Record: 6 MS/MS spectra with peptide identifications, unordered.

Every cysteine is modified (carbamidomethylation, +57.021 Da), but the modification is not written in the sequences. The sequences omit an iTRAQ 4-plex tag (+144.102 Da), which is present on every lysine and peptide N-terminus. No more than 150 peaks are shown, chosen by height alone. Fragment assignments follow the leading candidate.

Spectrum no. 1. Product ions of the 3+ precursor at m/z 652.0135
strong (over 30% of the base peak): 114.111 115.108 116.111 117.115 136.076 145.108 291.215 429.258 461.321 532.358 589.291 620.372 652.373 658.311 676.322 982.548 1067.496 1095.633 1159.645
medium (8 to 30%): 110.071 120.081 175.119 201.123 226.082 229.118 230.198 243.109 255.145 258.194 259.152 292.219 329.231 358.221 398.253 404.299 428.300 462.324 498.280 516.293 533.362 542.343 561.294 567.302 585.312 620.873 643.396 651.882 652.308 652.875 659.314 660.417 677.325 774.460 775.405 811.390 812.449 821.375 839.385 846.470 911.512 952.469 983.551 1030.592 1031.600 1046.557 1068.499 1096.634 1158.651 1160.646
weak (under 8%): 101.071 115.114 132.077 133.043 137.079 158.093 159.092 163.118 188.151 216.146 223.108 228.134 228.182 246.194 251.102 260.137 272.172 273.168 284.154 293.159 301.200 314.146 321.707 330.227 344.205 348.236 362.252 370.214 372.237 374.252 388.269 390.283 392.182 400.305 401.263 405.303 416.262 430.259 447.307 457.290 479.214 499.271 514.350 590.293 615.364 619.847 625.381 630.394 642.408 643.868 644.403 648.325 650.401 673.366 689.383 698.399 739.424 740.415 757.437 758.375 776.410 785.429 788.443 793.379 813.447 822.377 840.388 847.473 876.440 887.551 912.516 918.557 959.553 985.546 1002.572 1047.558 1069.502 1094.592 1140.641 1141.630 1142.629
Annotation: 291.215 is y1+ +K; 404.299 is y2+ +L; 461.321 is y3+ +G; 532.358 is y4+ +A; 660.417 is y5+ +Q; 774.460 is y6+ +N; 887.551 is y7+ +I; 1002.572 is y8+ +D; 259.152 is b1+ +N; 358.221 is b2+ +V; 429.258 is b3+ +A; 589.291 is b4+ +C; 676.322 is b5+ +S; 839.385 is b6+ +Y; 952.469 is b7+ +L; 1067.496 is b8+ +D; 514.350 is y4-H2O+; 643.396 is y5-NH3+; 757.437 is y6-NH3+; 985.546 is y8-NH3+; 658.311 is b5-H2O+; 821.375 is b6-H2O+; 330.227 is a2+; 401.263 is a3+; 561.294 is a4+; 648.325 is a5+; 811.390 is a6+; 201.123 is int(LD-CO); 223.108 is int(SY-CO); 228.134 is int(IN); 229.118 is int(LD); 243.109 is int(NQ); 251.102 is int(SY); 314.146 is int(NQA); 392.182 is int(YLD); 479.214 is int(SYLD); 101.071 is imm Q; 133.043 is imm C(cam); 136.076 is imm Y; 145.108 is whole tag; 114.111 is reporter; 115.108 is reporter; 115.114 is reporter; 116.111 is reporter; 117.115 is reporter; 137.079 is imm Y 13C; 292.219 is y1+ 13C; 405.303 is y2+ 13C; 430.259 is b3+ 13C; 462.324 is y3+ 13C; 533.362 is y4+ 13C; 590.293 is b4+ 13C; 644.403 is y5-NH3+ 13C; 659.314 is b5-H2O+ 13C; 677.325 is b5+ 13C; 822.377 is b6-H2O+ 13C; 840.388 is b6+ 13C; 1068.499 is b8+ 13C; 1069.502 is b8+ 13C2
Candidates:
1) NVACSYLDINQAGLK (0.99)

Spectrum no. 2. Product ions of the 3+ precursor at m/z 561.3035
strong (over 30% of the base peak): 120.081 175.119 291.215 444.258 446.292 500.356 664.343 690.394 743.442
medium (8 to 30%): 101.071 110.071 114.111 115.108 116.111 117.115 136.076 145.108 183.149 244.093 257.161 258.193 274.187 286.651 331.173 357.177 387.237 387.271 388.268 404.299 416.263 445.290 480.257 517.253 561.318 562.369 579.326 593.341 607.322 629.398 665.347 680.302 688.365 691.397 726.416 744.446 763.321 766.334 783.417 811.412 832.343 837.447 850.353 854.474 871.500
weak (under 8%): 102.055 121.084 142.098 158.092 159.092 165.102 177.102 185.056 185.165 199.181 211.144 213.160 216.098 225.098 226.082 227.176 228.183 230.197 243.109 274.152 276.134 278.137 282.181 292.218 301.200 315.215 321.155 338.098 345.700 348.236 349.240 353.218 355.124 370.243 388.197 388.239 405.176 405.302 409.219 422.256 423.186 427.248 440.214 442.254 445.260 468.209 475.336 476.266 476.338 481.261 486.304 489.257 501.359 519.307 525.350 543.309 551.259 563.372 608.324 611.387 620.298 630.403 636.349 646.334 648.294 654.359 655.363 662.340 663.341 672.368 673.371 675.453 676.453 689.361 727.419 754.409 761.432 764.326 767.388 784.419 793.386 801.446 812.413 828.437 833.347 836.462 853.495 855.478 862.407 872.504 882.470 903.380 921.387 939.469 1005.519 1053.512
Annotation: 291.215 is y1+ +K; 388.268 is y2+ +P; 519.307 is y3+ +M; 331.173 is b2+ +DA; 388.197 is b3+ +G; 551.259 is b4+ +Y; 680.302 is b5+ +E; 793.386 is b6+ +I; 274.187 is y1-NH3+; 862.407 is b7-H2O+; 102.055 is imm E; 136.076 is imm Y; 145.108 is whole tag; 114.111 is reporter; 115.108 is reporter; 116.111 is reporter; 117.115 is reporter; 292.218 is y1+ 13C
Candidates:
1) DAGYEISLGLMPK (0.90)

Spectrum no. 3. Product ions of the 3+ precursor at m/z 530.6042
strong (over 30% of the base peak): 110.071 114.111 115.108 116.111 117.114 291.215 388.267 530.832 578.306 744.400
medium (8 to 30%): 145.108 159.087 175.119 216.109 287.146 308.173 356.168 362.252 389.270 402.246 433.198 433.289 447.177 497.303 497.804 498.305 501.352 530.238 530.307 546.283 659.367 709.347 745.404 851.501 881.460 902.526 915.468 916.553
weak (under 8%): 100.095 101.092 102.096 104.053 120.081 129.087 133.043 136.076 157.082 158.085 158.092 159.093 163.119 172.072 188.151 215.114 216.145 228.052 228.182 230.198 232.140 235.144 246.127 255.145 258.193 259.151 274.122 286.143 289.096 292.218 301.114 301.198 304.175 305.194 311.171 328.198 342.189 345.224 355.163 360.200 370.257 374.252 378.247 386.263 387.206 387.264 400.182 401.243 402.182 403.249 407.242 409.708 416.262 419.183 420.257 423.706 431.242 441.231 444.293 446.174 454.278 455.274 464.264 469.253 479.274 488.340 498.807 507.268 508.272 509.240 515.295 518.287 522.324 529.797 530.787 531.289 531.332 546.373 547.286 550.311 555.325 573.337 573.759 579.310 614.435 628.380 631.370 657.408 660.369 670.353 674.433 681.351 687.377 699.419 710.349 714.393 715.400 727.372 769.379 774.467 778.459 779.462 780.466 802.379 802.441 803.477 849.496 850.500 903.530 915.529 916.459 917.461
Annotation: 175.119 is y1+ +R; 232.140 is y2+ +G; 345.224 is y3+ +L; 444.293 is y4+ +V; 573.337 is y5+ +E; 687.377 is y6+ +N; 744.400 is y7+ +G; 881.460 is y8+ +H; 441.231 is y8++; 308.173 is b1+ +Y; 407.242 is b2+ +V; 464.264 is b3+ +G; 578.306 is b4+ +N; 709.347 is b5+ +M; 423.706 is b6++ +H; 509.240 is b8++ +GN; 573.759 is b9++ +E; 158.092 is y1-NH3+; 215.114 is y2-NH3+; 328.198 is y3-NH3+; 555.325 is y5-H2O+; 670.353 is y6-NH3+; 727.372 is y7-NH3+; 550.311 is a4+; 681.351 is a5+; 301.114 is int(GNE); 400.182 is int(GNEV); 402.182 is int(VGNM); 104.053 is imm M; 110.071 is imm H; 136.076 is imm Y; 145.108 is whole tag; 114.111 is reporter; 115.108 is reporter; 116.111 is reporter; 117.114 is reporter; 579.310 is b4+ 13C; 710.349 is b5+ 13C; 745.404 is y7+ 13C
Candidates:
1) YVGNMHGNEVLGR (0.99)

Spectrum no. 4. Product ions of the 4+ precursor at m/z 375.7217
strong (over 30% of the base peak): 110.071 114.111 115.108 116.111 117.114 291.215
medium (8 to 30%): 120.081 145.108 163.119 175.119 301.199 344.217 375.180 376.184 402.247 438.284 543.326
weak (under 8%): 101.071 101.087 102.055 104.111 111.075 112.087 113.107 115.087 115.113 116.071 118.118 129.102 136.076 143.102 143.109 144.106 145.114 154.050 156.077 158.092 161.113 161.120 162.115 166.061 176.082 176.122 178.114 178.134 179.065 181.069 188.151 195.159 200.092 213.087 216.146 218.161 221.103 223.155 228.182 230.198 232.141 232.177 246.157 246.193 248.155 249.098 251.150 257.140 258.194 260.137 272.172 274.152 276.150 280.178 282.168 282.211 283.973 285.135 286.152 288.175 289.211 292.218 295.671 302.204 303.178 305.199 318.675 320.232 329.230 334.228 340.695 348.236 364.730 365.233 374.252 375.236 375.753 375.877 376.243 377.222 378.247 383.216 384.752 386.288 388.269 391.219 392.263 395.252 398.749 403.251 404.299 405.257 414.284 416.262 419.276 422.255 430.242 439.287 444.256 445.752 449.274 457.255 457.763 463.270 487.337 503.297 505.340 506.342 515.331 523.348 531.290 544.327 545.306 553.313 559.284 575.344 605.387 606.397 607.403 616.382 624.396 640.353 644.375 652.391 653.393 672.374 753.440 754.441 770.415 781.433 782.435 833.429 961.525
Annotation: 291.215 is y1+ +K; 438.284 is y2+ +F; 575.344 is y3+ +H; 288.175 is y3++; 833.429 is y5+ +EE; 553.313 is y6++ +K; 282.168 is b1+ +H; 395.252 is b2+ +L; 334.228 is b3++ +K; 223.155 is b3+++; 398.749 is b4++ +E; 463.270 is b5++ +E; 515.331 is int(LKE); 531.290 is int(KEE); 644.375 is int(LKEE); 102.055 is imm E; 110.071 is imm H; 120.081 is imm F; 145.108 is whole tag; 114.111 is reporter; 115.108 is reporter; 115.113 is reporter; 116.111 is reporter; 117.114 is reporter; 111.075 is imm H 13C; 118.118 is reporter 13C; 292.218 is y1+ 13C; 439.287 is y2+ 13C
Candidates:
1) HLKEEHFK (0.99)

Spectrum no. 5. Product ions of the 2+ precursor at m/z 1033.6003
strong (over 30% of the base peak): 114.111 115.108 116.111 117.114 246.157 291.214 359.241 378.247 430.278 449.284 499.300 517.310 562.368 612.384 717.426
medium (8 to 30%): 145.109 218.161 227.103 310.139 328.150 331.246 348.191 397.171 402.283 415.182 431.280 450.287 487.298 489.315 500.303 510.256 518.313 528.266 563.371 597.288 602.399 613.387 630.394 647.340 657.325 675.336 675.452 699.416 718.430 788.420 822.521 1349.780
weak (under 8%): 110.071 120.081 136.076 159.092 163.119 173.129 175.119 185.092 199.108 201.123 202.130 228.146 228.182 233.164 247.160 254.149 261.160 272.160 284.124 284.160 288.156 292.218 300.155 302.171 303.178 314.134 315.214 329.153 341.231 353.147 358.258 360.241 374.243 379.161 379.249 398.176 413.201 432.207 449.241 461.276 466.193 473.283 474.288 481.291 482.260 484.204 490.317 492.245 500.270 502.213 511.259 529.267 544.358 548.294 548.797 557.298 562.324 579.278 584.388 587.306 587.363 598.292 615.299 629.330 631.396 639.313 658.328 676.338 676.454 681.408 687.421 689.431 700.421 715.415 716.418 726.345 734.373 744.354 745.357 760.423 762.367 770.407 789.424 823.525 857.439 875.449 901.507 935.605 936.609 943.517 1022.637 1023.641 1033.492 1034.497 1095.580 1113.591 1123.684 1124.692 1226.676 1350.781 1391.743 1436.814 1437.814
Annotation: 291.214 is y1+ +K; 378.247 is y2+ +S; 449.284 is y3+ +A; 562.368 is y4+ +I; 675.452 is y5+ +I; 822.521 is y6+ +F; 935.605 is y7+ +L; 1022.637 is y8+ +S; 1123.684 is y9+ +T; 1349.780 is y11+ +PE; 1436.814 is y12+ +S; 246.157 is b1+ +T; 359.241 is b2+ +L; 430.278 is b3+ +A; 517.310 is b4+ +S; 630.394 is b5+ +L; 717.426 is b6+ +S; 943.517 is b8+ +PE; 1391.743 is b12+; 544.358 is y4-H2O+; 341.231 is b2-H2O+; 499.300 is b4-H2O+; 612.384 is b5-H2O+; 699.416 is b6-H2O+; 1113.591 is b10-H2O+; 1226.676 is b11-H2O+; 218.161 is a1+; 331.246 is a2+; 402.283 is a3+; 489.315 is a4+; 602.399 is a5+; 689.431 is a6+; 173.129 is int(SL-CO); 185.092 is int(SP); 199.108 is int(PE-CO); 201.123 is int(SL); 227.103 is int(PE); 233.164 is int(LF-CO); 254.149 is int(LAS-H2O); 261.160 is int(LF); 272.160 is int(LAS); 284.160 is int(TSL-H2O); 288.156 is int(SLS); 302.171 is int(TSL); 310.139 is int(PET-H2O); 314.134 is int(SPE); 328.150 is int(PET); 348.191 is int(SLF); 374.243 is int(LFI); 415.182 is int(SPET); 449.241 is int(TSLF); 461.276 is int(SLFI); 528.266 is int(PETSL); 675.336 is int(PETSLF); 120.081 is imm F; 145.109 is whole tag; 114.111 is reporter; 115.108 is reporter; 116.111 is reporter; 117.114 is reporter; 247.160 is b1+ 13C; 292.218 is y1+ 13C; 329.153 is int(PET) 13C; 360.241 is b2+ 13C; 379.249 is y2+ 13C; 431.280 is b3+ 13C; 450.287 is y3+ 13C; 490.317 is a4+ 13C; 500.303 is b4-H2O+ 13C; 518.313 is b4+ 13C; 529.267 is int(PETSL) 13C; 563.371 is y4+ 13C; 613.387 is b5-H2O+ 13C; 631.396 is b5+ 13C; 676.338 is int(PETSLF) 13C; 676.454 is y5+ 13C; 700.421 is b6-H2O+ 13C; 718.430 is b6+ 13C; 823.525 is y6+ 13C; 936.609 is y7+ 13C; 1023.641 is y8+ 13C; 1124.692 is y9+ 13C; 1350.781 is y11+ 13C; 1437.814 is y12+ 13C
Candidates:
1) TLASLSPETSLFIIASK (0.99)

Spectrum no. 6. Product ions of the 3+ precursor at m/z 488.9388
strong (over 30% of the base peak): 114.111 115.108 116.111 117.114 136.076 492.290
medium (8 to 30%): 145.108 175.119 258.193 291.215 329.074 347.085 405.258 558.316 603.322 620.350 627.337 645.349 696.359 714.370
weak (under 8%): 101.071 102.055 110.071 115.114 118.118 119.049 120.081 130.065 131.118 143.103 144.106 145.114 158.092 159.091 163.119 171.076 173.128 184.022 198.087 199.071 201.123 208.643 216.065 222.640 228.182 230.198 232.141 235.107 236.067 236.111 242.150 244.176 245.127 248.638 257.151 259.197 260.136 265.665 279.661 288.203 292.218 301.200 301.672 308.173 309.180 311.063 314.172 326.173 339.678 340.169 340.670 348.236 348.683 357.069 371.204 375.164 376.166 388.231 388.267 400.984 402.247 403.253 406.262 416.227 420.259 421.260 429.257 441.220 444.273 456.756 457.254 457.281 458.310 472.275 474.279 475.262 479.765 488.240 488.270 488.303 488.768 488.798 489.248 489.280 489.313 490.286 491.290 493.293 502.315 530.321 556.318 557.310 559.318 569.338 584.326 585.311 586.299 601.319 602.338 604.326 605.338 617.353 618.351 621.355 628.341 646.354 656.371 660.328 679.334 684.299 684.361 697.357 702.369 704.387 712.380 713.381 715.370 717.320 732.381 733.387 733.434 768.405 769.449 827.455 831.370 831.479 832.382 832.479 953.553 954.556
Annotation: 291.215 is y1+ +K; 405.258 is y2+ +N; 492.290 is y3+ +S; 620.350 is y4+ +Q; 733.434 is y5+ +L; 258.193 is b1+ +I; 444.273 is b2+ +W; 558.316 is b3+ +N; 645.349 is b4+ +S; 732.381 is b5+ +S; 388.231 is y2-NH3+; 474.279 is y3-H2O+; 475.262 is y3-NH3+; 602.338 is y4-H2O+; 603.322 is y4-NH3+; 301.672 is y4-H2O++; 627.337 is b4-H2O+; 714.370 is b5-H2O+; 827.455 is b6-H2O+; 230.198 is a1+; 530.321 is a3+; 617.353 is a4+; 704.387 is a5+; 101.071 is imm Q; 159.091 is imm W; 145.108 is whole tag; 114.111 is reporter; 115.108 is reporter; 115.114 is reporter; 116.111 is reporter; 117.114 is reporter; 118.118 is reporter 13C; 259.197 is b1+ 13C; 292.218 is y1+ 13C; 406.262 is y2+ 13C; 493.293 is y3+ 13C; 559.318 is b3+ 13C; 604.326 is y4-NH3+ 13C; 618.351 is a4+ 13C; 621.355 is y4+ 13C; 628.341 is b4-H2O+ 13C; 646.354 is b4+ 13C; 715.370 is b5-H2O+ 13C; 733.387 is b5+ 13C
Candidates:
1) IWNSSLQSNK (0.99)

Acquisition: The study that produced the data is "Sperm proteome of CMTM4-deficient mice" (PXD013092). Species sampled: Mus musculus. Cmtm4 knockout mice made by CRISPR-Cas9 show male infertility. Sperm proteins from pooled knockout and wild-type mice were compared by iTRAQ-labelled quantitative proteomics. Recorded for this sample: material: sperm; itraq mix: Cmtm4 knockout and wild type. Proteolysis: trypsin. Spectrometer: Q Exactive.